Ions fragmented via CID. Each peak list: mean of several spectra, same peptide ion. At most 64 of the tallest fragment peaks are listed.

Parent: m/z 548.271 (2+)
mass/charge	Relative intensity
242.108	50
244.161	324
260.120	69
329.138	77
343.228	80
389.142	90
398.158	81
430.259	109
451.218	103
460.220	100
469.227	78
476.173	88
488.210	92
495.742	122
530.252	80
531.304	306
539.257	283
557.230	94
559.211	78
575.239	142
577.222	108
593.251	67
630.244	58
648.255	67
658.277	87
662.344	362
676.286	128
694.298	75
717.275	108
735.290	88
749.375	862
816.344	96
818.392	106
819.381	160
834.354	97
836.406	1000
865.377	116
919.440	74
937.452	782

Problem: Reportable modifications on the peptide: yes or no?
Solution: No, nothing to report.

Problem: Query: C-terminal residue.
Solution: It is lysine (K).

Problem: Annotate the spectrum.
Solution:
244.161	y2+ +PK
343.228	y3+ +V
430.259	y4+ +S
531.304	y5+ +T
662.344	y6+ +M
749.375	y7+ +S
836.406	y8+ +S
937.452	y9+ +T
469.227	y9++
260.120	b3+ +SAT
818.392	y8-H2O+
819.381	y8-NH3+
919.440	y9-H2O+
460.220	y9-H2O++
495.742	y10-H2O++
242.108	b3-H2O+
329.138	b4-H2O+
648.255	b7-H2O+
735.290	b8-H2O+
834.354	b9-H2O+
539.257	precursor-H2O++

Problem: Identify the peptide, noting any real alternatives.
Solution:
  SATSSMTSVPK - very high, 99%

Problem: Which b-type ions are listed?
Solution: b3.

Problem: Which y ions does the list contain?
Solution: y2, y3, y4, y5, y6, y7, y8 and y9.